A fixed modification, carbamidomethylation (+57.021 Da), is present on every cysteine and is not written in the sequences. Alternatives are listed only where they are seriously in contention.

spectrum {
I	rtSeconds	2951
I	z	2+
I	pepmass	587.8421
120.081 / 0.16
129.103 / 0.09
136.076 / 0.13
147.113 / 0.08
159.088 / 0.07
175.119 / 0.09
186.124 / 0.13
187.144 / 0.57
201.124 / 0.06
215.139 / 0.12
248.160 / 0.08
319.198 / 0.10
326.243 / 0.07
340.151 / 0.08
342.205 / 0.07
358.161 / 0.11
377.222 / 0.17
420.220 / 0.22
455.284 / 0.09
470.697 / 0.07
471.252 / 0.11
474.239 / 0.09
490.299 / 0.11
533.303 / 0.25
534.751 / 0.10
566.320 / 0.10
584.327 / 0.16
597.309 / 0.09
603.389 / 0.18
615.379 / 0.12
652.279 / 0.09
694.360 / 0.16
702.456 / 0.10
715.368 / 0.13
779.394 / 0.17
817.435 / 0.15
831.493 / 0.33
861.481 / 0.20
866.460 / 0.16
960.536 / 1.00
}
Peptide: TLEEVLLMVK
Assignment confidence: almost certain
Elemental formula: C53H95N11O16S; Calculated monoisotopic mass: 1173.6679 Da; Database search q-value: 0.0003; Observed mass: 1173.670 Da; Residues the ladder does not order: T1-L2, M8-V9
Identified fragments: 129.103 is y1-H2O; 147.113 is y1; 187.144 is a2; 215.139 is b2; 326.243 is internal VLL; 340.151 is internal EEV-H2O; 342.205 is internal EVL; 358.161 is internal EEV; 377.222 is y3; 455.284 is internal EVLL; 490.299 is y4; 603.389 is y5; 702.456 is y6; 831.493 is y7; 960.536 is y8

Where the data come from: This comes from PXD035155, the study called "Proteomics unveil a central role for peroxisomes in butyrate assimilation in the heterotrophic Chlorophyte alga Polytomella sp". This sample is of Polytomella sp. SAG 198.80 origin. Experimental condition: strain: SAG 198.80; material: cells; medium: HBP medium with butyrate (1 gC/L); time: exponential growth phase. Protease: trypsin. Data acquired on Q Exactive HF.